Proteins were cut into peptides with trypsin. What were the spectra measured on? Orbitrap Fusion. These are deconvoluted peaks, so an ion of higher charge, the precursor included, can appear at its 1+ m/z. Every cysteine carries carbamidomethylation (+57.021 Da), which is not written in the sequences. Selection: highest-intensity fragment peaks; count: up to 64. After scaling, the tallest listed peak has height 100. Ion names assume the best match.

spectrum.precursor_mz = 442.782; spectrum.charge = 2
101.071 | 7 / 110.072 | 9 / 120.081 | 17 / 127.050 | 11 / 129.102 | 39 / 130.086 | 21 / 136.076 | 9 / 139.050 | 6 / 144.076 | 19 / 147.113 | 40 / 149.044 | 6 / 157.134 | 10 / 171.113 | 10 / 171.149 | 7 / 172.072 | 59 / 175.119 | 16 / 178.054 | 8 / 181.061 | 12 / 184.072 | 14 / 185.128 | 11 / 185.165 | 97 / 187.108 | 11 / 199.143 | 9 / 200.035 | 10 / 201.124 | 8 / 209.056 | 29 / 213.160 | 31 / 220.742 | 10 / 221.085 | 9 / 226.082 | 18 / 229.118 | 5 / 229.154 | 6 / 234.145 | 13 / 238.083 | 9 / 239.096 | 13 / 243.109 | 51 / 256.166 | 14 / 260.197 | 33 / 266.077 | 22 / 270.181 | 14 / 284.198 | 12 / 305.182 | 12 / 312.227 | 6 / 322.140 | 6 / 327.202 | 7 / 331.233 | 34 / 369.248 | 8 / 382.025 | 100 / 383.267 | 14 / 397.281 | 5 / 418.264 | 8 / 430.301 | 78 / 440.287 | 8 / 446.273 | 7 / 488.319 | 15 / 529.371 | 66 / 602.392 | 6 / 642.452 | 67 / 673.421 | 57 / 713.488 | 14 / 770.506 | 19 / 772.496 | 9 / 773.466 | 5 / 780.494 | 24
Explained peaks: 129.102 (y1-18); 130.086 (y1-17); 144.076 (a2); 147.113 (y1); 172.072 (b2); 226.082 (b3-17); 243.109 (b3); 260.197 (y2); 270.181 (internal VVA); 284.198 (internal ALV); 312.227 (internal LVV); 331.233 (y3); 383.267 (internal ALVV); 430.301 (y4); 529.371 (y5); 642.452 (y6); 713.488 (y7); 770.506 (y8)
Peptide candidates:
1) NGALVVALK | high
Modifications: none
Formula: C40H73N11O11
Bond coverage: 8 of 8
Precursor neutral mass: 883.549 Da